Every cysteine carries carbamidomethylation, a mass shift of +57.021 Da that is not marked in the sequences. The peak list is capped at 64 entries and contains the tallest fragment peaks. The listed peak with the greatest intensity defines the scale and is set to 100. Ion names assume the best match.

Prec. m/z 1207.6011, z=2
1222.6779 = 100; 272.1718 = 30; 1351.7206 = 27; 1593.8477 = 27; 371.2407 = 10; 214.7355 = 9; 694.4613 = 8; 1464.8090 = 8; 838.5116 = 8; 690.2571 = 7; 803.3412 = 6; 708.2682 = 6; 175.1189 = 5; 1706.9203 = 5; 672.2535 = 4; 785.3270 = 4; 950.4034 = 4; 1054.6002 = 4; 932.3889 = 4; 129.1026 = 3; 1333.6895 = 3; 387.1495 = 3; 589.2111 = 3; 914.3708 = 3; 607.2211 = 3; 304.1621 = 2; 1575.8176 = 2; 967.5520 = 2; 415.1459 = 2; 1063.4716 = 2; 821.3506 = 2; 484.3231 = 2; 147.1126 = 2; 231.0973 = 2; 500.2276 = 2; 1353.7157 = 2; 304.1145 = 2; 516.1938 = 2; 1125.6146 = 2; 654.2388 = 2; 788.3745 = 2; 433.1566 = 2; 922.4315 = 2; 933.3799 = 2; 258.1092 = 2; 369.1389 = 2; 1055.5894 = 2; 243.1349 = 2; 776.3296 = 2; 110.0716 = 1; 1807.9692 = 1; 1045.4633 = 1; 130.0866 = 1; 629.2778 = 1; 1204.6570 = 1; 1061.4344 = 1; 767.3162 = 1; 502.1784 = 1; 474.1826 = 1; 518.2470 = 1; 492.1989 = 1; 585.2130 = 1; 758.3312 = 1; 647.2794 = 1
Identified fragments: 175.1189 (y1) | 272.1718 (y2) | 371.2407 (y3) | 484.3231 (y4) | 694.4613 (y6) | 838.5116 (y8) | 967.5520 (y9) | 1054.6002 (y10) | 1125.6146 (y11) | 1222.6779 (y12) | 1351.7206 (y13) | 1464.8090 (y14) | 1593.8477 (y15) | 1706.9203 (y16) | 1807.9692 (y17) | 492.1989 (b5) | 607.2211 (b6) | 708.2682 (b7) | 821.3506 (b8) | 950.4034 (b9) | 1063.4716 (b10) | 1204.6570 (y12-H2O) | 1575.8176 (y15-H2O) | 258.1092 (b3-H2O) | 387.1495 (b4-H2O) | 474.1826 (b5-H2O) | 589.2111 (b6-H2O) | 690.2571 (b7-H2O) | 803.3412 (b8-H2O) | 932.3889 (b9-H2O) | 1045.4633 (b10-H2O) | 231.0973 (internal TE) | 243.1349 (internal IE) | 304.1145 (internal SDT) | 433.1566 (internal TESD)
First choice: SSTESDTIELEPASEGSPLLVPR
Chance of being right: 0.99
Modified residues: none | Matched intensity: 82% | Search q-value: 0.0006 | Protein: 4-hydroxy-3-methylbut-2-en-1-yl diphosphate synthase (ferredoxin), chloroplastic (LOC100838320, I1IBC3) | Position in protein: 53-75 | Organism: Brachypodium distachyon | Precursor neutral mass: 2413.188 Da

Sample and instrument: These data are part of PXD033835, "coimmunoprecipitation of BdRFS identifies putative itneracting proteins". Species sampled: Brachypodium distachyon. Experimental condition: material: leaf; health: healthy; extract: co-immunoprecipitation eluate, in-gel trypsin digest. The sample was digested using trypsin. MS instrument: Q Exactive HF. The software merged each recognised isotope cluster into one peak at charge 1.